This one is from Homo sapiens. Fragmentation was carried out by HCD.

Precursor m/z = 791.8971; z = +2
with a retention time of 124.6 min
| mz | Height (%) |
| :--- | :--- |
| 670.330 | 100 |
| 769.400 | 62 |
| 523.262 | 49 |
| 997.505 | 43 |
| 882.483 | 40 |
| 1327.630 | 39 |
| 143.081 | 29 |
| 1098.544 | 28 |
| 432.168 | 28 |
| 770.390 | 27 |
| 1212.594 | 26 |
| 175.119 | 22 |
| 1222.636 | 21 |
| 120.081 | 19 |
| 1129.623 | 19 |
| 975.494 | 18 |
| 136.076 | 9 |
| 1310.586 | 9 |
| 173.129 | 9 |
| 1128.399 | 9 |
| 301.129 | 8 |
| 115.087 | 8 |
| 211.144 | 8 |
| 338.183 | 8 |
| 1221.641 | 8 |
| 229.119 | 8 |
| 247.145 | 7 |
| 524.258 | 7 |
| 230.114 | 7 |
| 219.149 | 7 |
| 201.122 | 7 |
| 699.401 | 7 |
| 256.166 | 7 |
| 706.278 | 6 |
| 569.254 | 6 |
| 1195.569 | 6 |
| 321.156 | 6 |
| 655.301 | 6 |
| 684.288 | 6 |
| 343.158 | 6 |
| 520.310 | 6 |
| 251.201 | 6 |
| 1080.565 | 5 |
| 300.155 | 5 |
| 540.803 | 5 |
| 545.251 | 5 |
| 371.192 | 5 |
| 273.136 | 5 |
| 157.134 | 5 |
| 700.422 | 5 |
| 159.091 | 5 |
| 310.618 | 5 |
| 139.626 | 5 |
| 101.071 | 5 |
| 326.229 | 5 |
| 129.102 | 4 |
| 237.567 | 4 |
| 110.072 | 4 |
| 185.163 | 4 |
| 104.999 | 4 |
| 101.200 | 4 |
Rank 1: AALDNTDLVFGQYR (prob. 99%)
Modified residues: none; Elemental formula: C70H107N19O23; Calculated mass: 1581.7787 Da; Precursor mass error: +0.6 ppm; Bonds covered: 10 of 13; Taxon: Homo sapiens; Order taken from the database: N5-T6, G11-Q12
Identified fragments: [(101.071, "imm Q"), (115.087, "a2"), (120.081, "imm F"), (136.076, "imm Y"), (143.081, "b2"), (175.119, "y1"), (201.122, "internal-LD-CO"), (219.149, "internal-VF-CO"), (229.119, "internal-LD"), (247.145, "internal-VF"), (256.166, "b3"), (300.155, "internal-ALD"), (321.156, "y2-NH3"), (338.183, "y2"), (371.192, "b4"), (523.262, "y4"), (569.254, "b6-NH3"), (670.330, "y5"), (684.288, "b7-NH3"), (769.400, "y6"), (882.483, "y7"), (997.505, "y8"), (1195.569, "y10-NH3"), (1212.594, "y10"), (1310.586, "y11-NH3"), (1327.630, "y11")]